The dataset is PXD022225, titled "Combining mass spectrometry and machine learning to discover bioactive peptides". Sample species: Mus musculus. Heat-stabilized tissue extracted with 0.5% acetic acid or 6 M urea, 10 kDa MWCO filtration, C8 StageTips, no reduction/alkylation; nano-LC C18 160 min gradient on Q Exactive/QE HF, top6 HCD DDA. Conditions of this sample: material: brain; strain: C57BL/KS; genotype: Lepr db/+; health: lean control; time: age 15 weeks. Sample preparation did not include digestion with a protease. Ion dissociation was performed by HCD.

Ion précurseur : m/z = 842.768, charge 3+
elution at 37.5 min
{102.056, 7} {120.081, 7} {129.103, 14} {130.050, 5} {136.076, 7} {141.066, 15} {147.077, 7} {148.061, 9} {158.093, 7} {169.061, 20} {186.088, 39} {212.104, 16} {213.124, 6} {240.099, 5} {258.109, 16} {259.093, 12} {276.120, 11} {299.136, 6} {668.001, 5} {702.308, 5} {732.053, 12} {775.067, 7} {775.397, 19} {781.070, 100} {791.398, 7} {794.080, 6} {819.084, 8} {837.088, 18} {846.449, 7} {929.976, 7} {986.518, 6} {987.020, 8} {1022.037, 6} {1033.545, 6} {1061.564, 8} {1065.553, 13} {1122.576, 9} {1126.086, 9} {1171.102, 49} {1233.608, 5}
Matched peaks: 102.06 = imm(E); 120.08 = imm(F); 130.05 = y1-H2O; 148.06 = y1; 158.09 = a2; 169.06 = b2-NH3; 186.09 = b2; 212.10 = int. NP; 258.11 = y2-H2O; 259.09 = y2-NH3; 276.12 = y2; 299.14 = int. PNS; 781.07 = y21+++; 819.08 = y22+++; 837.09 = precursor-NH3+++; 929.98 = y16++; 986.52 = y17++; 987.02 = y17++ isotope; 1022.04 = y18++; 1061.56 = b20++; 1065.55 = y19++; 1122.58 = y20++; 1126.09 = b21++; 1171.10 = y21++
Leading candidate: ANPNSAIFGGARPREEVVQKEQE
How sure: 0.90
Modified residues: none
Molecular formula: C107H172N34O37
Intensity explained: 75%
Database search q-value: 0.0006
Measured neutral mass: 2525.282 Da
Order not fixed by the main ion series: F8-K20